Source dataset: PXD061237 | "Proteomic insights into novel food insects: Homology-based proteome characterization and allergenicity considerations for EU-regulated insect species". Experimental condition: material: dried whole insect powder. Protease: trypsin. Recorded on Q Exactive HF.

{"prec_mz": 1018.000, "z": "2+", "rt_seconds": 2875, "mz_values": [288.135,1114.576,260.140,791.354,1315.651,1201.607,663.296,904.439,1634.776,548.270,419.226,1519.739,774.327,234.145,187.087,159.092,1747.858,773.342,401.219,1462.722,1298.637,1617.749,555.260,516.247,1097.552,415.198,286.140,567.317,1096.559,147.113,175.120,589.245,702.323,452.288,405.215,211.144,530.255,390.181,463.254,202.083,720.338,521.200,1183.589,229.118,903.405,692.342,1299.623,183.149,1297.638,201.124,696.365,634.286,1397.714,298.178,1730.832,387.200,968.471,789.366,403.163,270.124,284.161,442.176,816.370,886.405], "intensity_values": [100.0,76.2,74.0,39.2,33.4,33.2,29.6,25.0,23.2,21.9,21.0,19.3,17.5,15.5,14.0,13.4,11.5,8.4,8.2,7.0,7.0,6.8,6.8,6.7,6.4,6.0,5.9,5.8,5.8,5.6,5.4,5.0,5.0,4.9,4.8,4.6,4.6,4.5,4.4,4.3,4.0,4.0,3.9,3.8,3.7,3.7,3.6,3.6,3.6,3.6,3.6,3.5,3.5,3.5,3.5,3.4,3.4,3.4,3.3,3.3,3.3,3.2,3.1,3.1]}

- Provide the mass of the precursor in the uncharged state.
  Multiplying (m/z − 1.00728) by 2 gives a neutral mass of 2033.985 Da.

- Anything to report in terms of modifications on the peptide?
  No.

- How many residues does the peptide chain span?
  18 amino acid residues.

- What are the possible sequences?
  TWLDGFNSPLIQDEGQSK (prob. 0.99)

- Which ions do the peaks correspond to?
  y1 (147.11); imm(W) (159.09); PL-28 internal (183.15); LD-28 internal (201.12); NS internal (202.08); PL internal (211.14); LD internal (229.12); y2 (234.15); a2 (260.14); b2-18 (270.12); LDG internal (286.14); b2 (288.14); SPL internal (298.18); b3 (401.22); WLD internal (415.20); y4 (419.23); PLIQ internal (452.29); b4 (516.25); y5-18 (530.26); y5 (548.27); b5-18 (555.26); PLIQD internal (567.32); y6 (663.30); a6 (692.34); b6-18 (702.32); b6 (720.34); y7-18 (773.34); y7-17 (774.33); y7 (791.35); b7-18 (816.37); b8-18 (903.41); y8 (904.44); y10-18 (1096.56); y10-17 (1097.55); y10 (1114.58); y11-18 (1183.59); y11 (1201.61); y12-18 (1297.64); y12 (1315.65); y13 (1462.72); y14 (1519.74); y15-17 (1617.75); y15 (1634.78); y16-17 (1730.83); y16 (1747.86)

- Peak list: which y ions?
  y1, y2, y4, y5, y6, y7, y8, y10, y11, y12, y13, y14, y15 and y16.

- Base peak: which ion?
  The annotation at m/z 288.135 is b2, which stands for the first 2 residues (TW), charge 1+.